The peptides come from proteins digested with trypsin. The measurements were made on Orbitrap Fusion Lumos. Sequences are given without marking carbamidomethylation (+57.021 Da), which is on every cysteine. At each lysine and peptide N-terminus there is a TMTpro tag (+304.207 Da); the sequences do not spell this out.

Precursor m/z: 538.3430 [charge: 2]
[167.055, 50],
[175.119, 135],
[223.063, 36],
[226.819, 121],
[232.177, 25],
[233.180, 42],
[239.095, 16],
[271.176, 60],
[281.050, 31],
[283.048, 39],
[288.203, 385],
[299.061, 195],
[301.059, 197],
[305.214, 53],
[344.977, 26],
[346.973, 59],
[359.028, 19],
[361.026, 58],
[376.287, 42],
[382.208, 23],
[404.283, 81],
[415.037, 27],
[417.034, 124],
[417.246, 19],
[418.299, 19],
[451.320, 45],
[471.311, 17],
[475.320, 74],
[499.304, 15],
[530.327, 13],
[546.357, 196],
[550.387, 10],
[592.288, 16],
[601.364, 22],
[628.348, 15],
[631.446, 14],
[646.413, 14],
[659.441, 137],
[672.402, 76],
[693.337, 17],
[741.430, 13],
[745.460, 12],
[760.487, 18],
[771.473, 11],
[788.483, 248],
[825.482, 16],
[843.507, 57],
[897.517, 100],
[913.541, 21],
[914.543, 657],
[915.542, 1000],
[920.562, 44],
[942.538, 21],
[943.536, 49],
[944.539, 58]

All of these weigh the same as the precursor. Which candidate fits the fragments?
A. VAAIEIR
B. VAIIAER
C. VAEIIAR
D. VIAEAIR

The peptide is VAAIEIR (A).

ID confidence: very high
Assignments: 288.203 y2 | 788.483 b5 | 546.357 b3 | 659.441 b4 | 175.119 y1 | 404.283 b1 | 672.402 y6 | 475.320 b2 | 271.176 y2-NH3 | 305.214 whole tag | 376.287 a1 | 601.364 y5 | 417.246 y3 | 760.487 a5 | 631.446 a4 | 530.327 y4